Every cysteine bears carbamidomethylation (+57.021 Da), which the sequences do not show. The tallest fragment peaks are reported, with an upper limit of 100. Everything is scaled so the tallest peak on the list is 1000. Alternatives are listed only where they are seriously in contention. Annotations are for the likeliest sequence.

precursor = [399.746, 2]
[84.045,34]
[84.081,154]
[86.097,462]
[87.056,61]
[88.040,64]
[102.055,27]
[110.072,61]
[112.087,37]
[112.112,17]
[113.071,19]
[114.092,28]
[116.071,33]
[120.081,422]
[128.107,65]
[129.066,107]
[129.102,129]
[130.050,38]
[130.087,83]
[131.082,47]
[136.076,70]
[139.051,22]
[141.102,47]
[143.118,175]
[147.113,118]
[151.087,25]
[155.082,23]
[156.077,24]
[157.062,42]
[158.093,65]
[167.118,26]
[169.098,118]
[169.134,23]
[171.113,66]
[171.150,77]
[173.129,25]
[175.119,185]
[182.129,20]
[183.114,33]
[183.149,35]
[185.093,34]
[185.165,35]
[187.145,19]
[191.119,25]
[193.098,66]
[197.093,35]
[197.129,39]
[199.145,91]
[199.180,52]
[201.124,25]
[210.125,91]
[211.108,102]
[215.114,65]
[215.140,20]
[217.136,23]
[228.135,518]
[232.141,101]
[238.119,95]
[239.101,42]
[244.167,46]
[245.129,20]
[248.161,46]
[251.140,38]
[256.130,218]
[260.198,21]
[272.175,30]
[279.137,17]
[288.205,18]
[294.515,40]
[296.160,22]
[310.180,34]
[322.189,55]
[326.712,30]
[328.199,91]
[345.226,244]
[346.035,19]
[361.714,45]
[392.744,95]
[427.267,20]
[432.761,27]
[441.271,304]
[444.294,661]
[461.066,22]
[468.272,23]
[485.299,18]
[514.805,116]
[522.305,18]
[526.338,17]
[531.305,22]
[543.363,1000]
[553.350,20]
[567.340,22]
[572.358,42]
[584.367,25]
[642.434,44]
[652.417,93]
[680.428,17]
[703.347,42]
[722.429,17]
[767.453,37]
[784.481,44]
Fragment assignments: 86.097 (immonium L/I), 87.056 (immonium N), 112.087 (immonium R-17), 129.066 (a1), 143.118 (int LG-28), 157.062 (b1), 158.093 (y1-17), 171.113 (int LG), 171.150 (int VV-28), 175.119 (y1), 199.145 (int VV), 215.114 (y2-17), 228.135 (a2), 232.141 (y2), 238.119 (b2-18), 239.101 (b2-17), 256.130 (b2), 328.199 (y3-17), 345.226 (y3), 427.267 (y4-17), 444.294 (y4), 526.338 (y5-17), 543.363 (y5), 642.434 (y6)
First choice: [+42.0106]-NVVVLGR
Conf.: very likely
Formula: C35H63N11O10
Monoisotopic mass: 797.4759 Da
Order not fixed by the main ion series: none

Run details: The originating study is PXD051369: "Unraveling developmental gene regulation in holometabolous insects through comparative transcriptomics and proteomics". Derived from Bombyx mori. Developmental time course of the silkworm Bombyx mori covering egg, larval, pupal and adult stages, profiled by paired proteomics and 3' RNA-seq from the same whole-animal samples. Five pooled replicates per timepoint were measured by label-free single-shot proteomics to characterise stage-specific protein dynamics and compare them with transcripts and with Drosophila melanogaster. Sample details: material: whole animal; time: pupa, day 3 post-pupation; stage: pupa. Proteins were digested with trypsin. Instrument = Orbitrap Exploris 480; fragmentation = HCD.